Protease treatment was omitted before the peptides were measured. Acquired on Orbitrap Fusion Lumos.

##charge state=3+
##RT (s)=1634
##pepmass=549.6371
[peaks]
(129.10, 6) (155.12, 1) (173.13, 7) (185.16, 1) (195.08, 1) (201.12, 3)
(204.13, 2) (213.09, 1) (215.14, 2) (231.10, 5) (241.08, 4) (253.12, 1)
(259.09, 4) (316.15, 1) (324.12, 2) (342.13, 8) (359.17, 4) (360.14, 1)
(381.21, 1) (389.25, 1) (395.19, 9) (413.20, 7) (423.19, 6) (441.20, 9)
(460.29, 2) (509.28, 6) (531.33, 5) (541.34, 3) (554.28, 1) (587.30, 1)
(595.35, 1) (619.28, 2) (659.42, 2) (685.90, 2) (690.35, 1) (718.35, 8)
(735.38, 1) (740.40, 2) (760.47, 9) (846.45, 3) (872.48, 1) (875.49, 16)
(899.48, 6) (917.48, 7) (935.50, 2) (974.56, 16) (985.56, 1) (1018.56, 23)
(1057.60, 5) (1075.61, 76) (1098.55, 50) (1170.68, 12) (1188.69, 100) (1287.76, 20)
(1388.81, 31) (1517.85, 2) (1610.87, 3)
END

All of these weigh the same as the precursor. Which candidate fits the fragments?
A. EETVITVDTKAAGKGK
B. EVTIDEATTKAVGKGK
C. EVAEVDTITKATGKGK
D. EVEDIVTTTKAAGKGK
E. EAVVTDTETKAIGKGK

Answer: A (EETVITVDTKAAGKGK).

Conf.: confident
Fragment matches: [(204.13, "y2"), (389.25, "y4"), (460.29, "y5"), (531.33, "y6"), (659.42, "y7"), (760.47, "y8"), (875.49, "y9"), (974.56, "y10"), (1075.61, "y11"), (1188.69, "y12"), (1287.76, "y13"), (1388.81, "y14"), (1517.85, "y15"), (259.09, "b2"), (360.14, "b3"), (129.10, "y1-18"), (1057.60, "y11-18"), (1170.68, "y12-18"), (685.90, "y14-18(2+)"), (241.08, "b2-18"), (342.13, "b3-18"), (441.20, "b4-18"), (554.28, "b5-18"), (231.10, "a2"), (173.13, "TV-28 internal"), (201.12, "TV internal"), (215.14, "IT internal"), (316.15, "TVD internal")]